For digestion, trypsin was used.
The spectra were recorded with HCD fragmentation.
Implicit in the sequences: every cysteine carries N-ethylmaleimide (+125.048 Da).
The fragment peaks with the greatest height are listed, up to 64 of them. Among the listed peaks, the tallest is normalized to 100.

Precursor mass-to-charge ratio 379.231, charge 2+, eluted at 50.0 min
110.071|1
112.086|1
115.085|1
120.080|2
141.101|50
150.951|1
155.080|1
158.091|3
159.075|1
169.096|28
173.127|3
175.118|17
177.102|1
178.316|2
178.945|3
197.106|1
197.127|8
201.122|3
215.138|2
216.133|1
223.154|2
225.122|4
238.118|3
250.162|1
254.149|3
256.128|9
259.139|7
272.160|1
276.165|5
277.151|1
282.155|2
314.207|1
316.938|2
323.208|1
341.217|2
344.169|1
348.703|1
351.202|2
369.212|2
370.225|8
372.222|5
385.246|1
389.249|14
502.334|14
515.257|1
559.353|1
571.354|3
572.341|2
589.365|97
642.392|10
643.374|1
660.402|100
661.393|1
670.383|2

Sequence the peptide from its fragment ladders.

The 2+ precursor ion, m/z 379.231, has neutral mass 756.447 Da.

From the C-terminus, the y series, with water plus one proton (19.018) as its origin:
y1 175.118: +156.100 = R
y2 276.165: +101.047 = T
y3 389.249: +113.084 = L/I
y4 502.334: +113.085 = L/I
y5 589.365: +87.031 = S
y6 660.402: +71.037 = A
MH+ exceeds the last y ion by 97.05, corresponding to P

b ions read from the N-terminal end; the starting point is a proton (1.007):
b2 169.096: +168.089 = a gap (could be A + P, in either order)
b3 256.128: +87.032 = S
b4 369.212: +113.084 = L/I
From the last b ion to the whole peptide (MH+, less water): 370.23 = unidentified residues

The peptide matched here is PASLLTR; its mass is calculated as 756.449 Da. Note that the steps do not separate L from I.

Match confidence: firm
Peak annotations: {"immonium R-NH3": 112.086, "a2": 141.101, "y1-NH3": 158.091, "internal AS": 159.075, "b2": 169.096, "internal SL-CO": 173.127, "y1": 175.118, "internal LT-H2O": 197.127, "internal SL": 201.122, "internal LT": 215.138, "b3-H2O": 238.118, "internal ASL-H2O": 254.149, "b3": 256.128, "y2-NH3": 259.139, "internal ASL": 272.160, "y2": 276.165, "internal SLL": 314.207, "a4": 341.217, "b4-H2O": 351.202, "b4": 369.212, "precursor-H2O^2+": 370.225, "y3-NH3": 372.222, "internal ASLL": 385.246, "y3": 389.249, "y4": 502.334, "y5-H2O": 571.354, "y5-NH3": 572.341, "y5": 589.365, "y6-H2O": 642.392, "y6-NH3": 643.374, "y6": 660.402}